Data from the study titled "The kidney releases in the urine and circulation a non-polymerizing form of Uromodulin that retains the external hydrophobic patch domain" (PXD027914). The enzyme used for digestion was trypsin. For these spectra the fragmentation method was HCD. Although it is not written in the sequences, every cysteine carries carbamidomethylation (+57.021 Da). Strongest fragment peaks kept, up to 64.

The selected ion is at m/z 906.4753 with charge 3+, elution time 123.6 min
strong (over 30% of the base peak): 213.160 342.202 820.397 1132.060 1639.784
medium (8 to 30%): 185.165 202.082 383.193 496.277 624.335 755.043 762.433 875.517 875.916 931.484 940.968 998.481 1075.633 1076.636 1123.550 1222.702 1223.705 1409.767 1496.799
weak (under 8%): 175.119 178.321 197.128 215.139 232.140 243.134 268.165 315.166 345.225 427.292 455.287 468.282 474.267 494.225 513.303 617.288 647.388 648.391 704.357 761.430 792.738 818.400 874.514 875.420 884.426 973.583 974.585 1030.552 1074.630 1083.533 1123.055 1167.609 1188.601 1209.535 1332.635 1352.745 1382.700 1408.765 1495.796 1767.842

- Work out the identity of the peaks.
  175.12: y(1); 232.14: y(2); 345.23: y(3); 474.27: y(4); 704.36: y(6); 818.40: y(7); 931.48: y(8); 1030.55: y(9); 1167.61: y(10); 1382.70: y(13); 1639.78: y(15); 820.40: y(15)++; 1767.84: y(16); 884.43: y(16)++; 940.97: y(17)++; 998.48: y(18)++; 1083.53: y(20)++; 1132.06: y(21)++; 1188.60: y(22)++; 792.74: y(22)+++; 213.16: b(2); 342.20: b(3); 455.29: b(4); 875.42: y(16)-H2O++; 875.92: y(16)-NH3++; 1123.06: y(21)-H2O++; 1123.55: y(21)-NH3++; 185.17: a(2); 427.29: a(4); 215.14: internal-IE-CO; 243.13: internal-IE; 268.17: internal-IPG; 383.19: internal-PGID; 496.28: internal-PGIDI; 624.34: internal-PGIDIQ

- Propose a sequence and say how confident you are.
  {"VIEIPGIDIQPCGGTHVLNTEEIGR": "90%"}
Likely also present: SNLSGEFTVINPYLVR, charge 2, m/z 904.98; its peaks: 202.08: b(2); 315.17: b(3); 647.39: y(5); 761.43: y(6); 874.51: y(7); 973.58: y(8); 1074.63: y(9)